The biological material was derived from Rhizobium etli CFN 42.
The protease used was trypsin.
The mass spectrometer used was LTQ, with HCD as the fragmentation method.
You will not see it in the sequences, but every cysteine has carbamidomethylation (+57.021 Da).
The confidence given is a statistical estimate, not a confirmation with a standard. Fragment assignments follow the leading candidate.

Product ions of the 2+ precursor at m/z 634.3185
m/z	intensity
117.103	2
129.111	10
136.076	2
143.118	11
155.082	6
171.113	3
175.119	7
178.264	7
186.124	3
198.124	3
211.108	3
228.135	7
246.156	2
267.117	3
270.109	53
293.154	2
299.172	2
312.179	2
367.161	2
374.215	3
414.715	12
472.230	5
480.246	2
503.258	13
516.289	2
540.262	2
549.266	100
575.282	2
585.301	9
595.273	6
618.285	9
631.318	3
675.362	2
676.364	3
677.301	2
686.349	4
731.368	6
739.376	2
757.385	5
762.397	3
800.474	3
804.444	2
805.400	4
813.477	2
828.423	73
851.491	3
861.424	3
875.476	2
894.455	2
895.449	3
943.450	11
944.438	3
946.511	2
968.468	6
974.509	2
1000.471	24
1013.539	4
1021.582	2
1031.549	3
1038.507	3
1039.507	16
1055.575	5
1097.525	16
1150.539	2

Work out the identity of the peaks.
m/z 549.266: y10^2
m/z 828.423: y7
m/z 270.109: int PGD
m/z 1000.471: y9
m/z 1097.525: y10
m/z 503.258: y4
m/z 414.715: y7^2
m/z 143.118: a2
m/z 943.450: y8
m/z 618.285: y5
m/z 175.119: y1
m/z 155.082: int PG
m/z 595.273: int PGDPLD
m/z 731.368: y6
m/z 472.230: y8^2
m/z 171.113: b2
m/z 374.215: y3
m/z 246.156: y2
m/z 540.262: y10-H2O^2
m/z 367.161: int PGDP
m/z 480.246: int PGDPL

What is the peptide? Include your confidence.
GLPGDPLDEQAR
How sure: 99%

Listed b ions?
b2.

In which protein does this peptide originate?
Exodeoxyribonuclease III protein (xthA2, Q2K978), residues 79 to 90.